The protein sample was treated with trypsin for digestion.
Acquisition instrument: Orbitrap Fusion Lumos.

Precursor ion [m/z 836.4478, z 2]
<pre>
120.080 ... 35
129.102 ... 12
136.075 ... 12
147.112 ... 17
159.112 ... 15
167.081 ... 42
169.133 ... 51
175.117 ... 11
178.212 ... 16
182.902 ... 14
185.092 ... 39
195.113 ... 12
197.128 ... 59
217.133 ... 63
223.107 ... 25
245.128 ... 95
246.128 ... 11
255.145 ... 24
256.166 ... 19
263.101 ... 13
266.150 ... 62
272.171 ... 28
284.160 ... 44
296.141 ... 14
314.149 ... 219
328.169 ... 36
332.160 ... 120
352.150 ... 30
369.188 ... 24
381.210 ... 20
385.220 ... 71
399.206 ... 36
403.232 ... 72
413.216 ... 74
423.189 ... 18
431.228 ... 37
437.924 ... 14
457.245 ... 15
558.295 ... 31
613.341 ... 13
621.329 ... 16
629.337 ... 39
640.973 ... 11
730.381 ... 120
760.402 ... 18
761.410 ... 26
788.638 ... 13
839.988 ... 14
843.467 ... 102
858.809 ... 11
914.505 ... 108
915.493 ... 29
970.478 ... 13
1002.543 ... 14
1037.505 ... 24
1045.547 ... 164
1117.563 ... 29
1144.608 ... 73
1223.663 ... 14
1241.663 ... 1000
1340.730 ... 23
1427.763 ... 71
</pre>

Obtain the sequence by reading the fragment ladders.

The precursor's neutral mass is 1670.881 Da, given m/z 836.4478 and charge 2+.

y-ion ladder, read starting at the C-terminus, from H2O plus a proton (19.018):
y1 175.117: +156.099 = R
y2 272.171: +97.054 = P
y4 457.245: +185.074 = a gap that could be A + N, or G + Q
y5 558.295: +101.050 = T
y6 629.337: +71.042 = A
y7 730.381: +101.044 = T
y8 843.467: +113.086 = L/I
y9 914.505: +71.038 = A
y10 1045.547: +131.042 = M
y11 1144.608: +99.061 = V
y12 1241.663: +97.055 = P
y13 1340.730: +99.067 = V
y14 1427.763: +87.033 = S
What remains between the final y ion and the whole peptide (MH+)? 244.13 = a gap that could be F + P, or L/I + M

Start at 1.007 (a proton) and follow the b series from the N-terminus:
b2 245.128: +244.121 = a gap that could be F + P, or L/I + M
b3 332.160: +87.032 = S
b4 431.228: +99.068 = V

Sequence with mass gaps: [gap 244.121]SVPVMALTAT[gap 185.074]PR. Leu and Ile weigh the same, so both are written L.

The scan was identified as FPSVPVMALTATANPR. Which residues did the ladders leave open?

244.121 = FP (calculated 244.121)
185.074 = AN (calculated 185.080)
Calculated mass 1670.881 Da; observed 1670.881 Da.

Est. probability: 0.99
Ion assignments: 120.080 is F immonium, 167.081 is int(PS-H2O), 169.133 is int(VP-CO), 175.117 is y(1), 185.092 is int(PS), 197.128 is int(VP), 217.133 is a(2), 245.128 is b(2), 255.145 is y(2)-NH3, 266.150 is int(PSV-H2O), 272.171 is y(2), 284.160 is int(PSV), 314.149 is b(3)-H2O, 328.169 is int(PVM), 332.160 is b(3), 369.188 is y(3)-NH3, 381.210 is int(PSVP), 399.206 is int(PVMA), 403.232 is a(4), 413.216 is b(4)-H2O, 431.228 is b(4), 457.245 is y(4), 558.295 is y(5), 621.329 is y(12)^2, 629.337 is y(6), 730.381 is y(7), 843.467 is y(8), 914.505 is y(9), 1045.547 is y(10), 1144.608 is y(11), 1223.663 is y(12)-H2O, 1241.663 is y(12), 1340.730 is y(13), 1427.763 is y(14)